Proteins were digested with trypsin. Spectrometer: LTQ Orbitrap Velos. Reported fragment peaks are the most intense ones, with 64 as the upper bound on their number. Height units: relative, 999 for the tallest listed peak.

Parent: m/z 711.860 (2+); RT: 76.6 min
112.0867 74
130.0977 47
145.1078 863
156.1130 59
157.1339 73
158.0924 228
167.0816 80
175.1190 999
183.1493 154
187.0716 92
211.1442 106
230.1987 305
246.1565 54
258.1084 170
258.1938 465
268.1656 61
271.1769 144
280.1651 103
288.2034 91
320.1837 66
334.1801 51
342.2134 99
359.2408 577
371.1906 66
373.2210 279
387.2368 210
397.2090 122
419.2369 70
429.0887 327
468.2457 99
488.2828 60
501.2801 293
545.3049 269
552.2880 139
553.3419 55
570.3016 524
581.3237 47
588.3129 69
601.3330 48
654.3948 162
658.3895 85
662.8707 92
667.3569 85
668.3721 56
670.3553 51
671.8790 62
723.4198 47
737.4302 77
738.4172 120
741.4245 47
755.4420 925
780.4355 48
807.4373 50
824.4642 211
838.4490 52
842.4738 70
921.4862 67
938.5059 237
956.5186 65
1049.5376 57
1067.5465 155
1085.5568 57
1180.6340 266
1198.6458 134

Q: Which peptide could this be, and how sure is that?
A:
- [iTRAQ4plex]-LENS[Phospho]PLGEALR - secure

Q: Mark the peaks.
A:
175.12,y1
288.20,y2
359.24,y3
488.28,y4
545.30,y5
658.39,y6
755.44,y7
258.19,b1
387.24,b2
501.28,b3
158.09,y1-NH3
271.18,y2-NH3
342.21,y3-NH3
737.43,y7-H2O
738.42,y7-NH3
824.46,y8-H3PO4
938.51,y9-H3PO4
1067.55,y10-H3PO4
570.30,b4-H3PO4
667.36,b5-H3PO4
780.44,b6-H3PO4
230.20,a1
662.87,precursor-H3PO4++
183.15,internal PL-CO
187.07,internal GE
211.14,internal PL
258.11,internal GEA
268.17,internal PLG
371.19,internal LGEA
397.21,internal PLGE
468.25,internal PLGEA
581.32,internal PLGEAL
112.09,imm. R-NH3
145.11,cleaved tag

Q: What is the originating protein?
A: OCIA domain-containing protein 1 (OCIAD1, Q9NX40), residues 105 to 115.